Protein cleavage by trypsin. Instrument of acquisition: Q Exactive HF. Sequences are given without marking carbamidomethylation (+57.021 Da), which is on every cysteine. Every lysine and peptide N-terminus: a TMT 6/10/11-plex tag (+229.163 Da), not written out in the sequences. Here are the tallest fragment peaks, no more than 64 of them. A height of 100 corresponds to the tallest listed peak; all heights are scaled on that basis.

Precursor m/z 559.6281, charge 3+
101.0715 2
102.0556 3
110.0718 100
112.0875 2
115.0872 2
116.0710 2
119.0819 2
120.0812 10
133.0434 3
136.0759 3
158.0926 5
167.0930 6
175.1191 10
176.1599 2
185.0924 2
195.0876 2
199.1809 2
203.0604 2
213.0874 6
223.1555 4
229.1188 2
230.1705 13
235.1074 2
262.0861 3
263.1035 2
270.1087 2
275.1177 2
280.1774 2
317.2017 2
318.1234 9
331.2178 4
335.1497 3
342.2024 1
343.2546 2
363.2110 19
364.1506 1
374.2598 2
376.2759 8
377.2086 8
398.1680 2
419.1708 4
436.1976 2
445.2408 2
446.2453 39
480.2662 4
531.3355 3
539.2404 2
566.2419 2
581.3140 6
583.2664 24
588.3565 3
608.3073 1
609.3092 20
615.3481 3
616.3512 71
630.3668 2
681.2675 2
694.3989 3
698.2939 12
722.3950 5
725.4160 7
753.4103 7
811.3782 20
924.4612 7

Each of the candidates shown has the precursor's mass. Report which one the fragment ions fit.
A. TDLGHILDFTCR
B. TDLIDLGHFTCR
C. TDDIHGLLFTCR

It is A, TDLGHILDFTCR. Compare the matched b and y ions: 12 for A, 6 for B and 6 for C.

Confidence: 99%
Fragment assignments:
110.0718: H immonium
112.0875: R-NH3 immonium
120.0812: F immonium
133.0434: C(cam) immonium
158.0926: y1-NH3
167.0930: internal GH-CO
175.1191: y1
195.0876: internal GH
229.1188: internal DL
230.1705: cleaved tag
235.1074: internal DF-CO
262.0861: internal TC
263.1035: internal DF
318.1234: y2-NH3
331.2178: b1
335.1497: y2
342.2024: internal ILD
364.1506: internal DFT
377.2086: b5^2+
419.1708: y3-NH3
436.1976: y3
446.2453: b2
531.3355: a3
566.2419: y4-NH3
583.2664: y4
588.3565: a4
616.3512: b4
681.2675: y5-NH3
698.2939: y5
725.4160: a5
753.4103: b5
811.3782: y6
924.4612: y7